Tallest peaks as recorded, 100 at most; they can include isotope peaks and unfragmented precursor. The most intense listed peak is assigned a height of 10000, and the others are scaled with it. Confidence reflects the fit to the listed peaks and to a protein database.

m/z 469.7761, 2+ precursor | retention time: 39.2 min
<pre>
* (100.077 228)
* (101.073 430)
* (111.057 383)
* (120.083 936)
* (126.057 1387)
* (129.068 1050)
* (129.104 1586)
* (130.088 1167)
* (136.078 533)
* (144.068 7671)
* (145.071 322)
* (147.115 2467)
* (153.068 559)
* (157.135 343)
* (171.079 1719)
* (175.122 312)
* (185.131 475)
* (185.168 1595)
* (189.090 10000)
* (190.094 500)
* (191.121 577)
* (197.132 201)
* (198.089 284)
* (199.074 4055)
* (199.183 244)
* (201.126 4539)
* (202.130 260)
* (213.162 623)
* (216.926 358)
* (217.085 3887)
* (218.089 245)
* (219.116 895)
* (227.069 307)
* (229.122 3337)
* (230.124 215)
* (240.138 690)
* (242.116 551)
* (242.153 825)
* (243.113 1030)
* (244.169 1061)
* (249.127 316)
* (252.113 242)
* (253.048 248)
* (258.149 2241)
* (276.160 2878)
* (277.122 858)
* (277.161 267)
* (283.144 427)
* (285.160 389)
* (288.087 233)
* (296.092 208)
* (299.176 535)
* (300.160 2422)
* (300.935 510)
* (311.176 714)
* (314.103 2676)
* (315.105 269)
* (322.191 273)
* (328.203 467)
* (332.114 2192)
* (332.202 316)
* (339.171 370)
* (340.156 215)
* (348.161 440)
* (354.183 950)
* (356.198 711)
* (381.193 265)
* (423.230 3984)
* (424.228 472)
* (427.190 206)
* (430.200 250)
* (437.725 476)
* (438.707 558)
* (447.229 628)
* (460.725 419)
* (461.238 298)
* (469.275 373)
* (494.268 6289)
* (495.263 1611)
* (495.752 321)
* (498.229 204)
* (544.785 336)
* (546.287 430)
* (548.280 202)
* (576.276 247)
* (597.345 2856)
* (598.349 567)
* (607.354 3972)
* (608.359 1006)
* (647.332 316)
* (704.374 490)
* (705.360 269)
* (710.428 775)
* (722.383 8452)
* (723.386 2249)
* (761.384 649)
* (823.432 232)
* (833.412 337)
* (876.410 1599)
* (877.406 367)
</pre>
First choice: DIIPNAAPK
Assignment confidence: 90%
Modified residues: none
Formula: C42H71N11O13
Calculated mass: 937.5233 Da
Precursor mass error: +15.3 ppm
Intensity explained: 16%
Bonds covered: 4 of 8
Protein match: Chromosomal replication initiator protein DnaA (dnaA, A0A1D2KLJ2)
Location: 344-352
Species: Brochothrix thermosphacta
Measured neutral mass: 937.538 Da
What each peak is:
147.12: y1
244.17: y2
597.35: y6
299.18: y6++
710.43: y7
229.12: b2
129.10: y1-H2O
130.09: y1-NH3
201.13: a2
202.13: a2 isotope
230.12: b2 isotope
598.35: y6 isotope
Apparently also in the isolation window: DTDLAFEK (2+, m/z 469.74): b2 217.09, y2 276.16, b3 332.11, y3 423.23, y4 494.27, y5 607.35, y6 722.38, y7 823.43

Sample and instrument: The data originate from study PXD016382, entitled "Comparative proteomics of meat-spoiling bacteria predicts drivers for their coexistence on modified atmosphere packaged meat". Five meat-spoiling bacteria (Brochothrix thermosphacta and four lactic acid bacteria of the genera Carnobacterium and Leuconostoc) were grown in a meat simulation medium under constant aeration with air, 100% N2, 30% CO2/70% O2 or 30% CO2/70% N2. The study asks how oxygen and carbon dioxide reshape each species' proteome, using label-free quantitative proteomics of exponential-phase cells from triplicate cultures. Proteins were digested with trypsin. MS/MS on Q Exactive HF-X, fragmentation by HCD.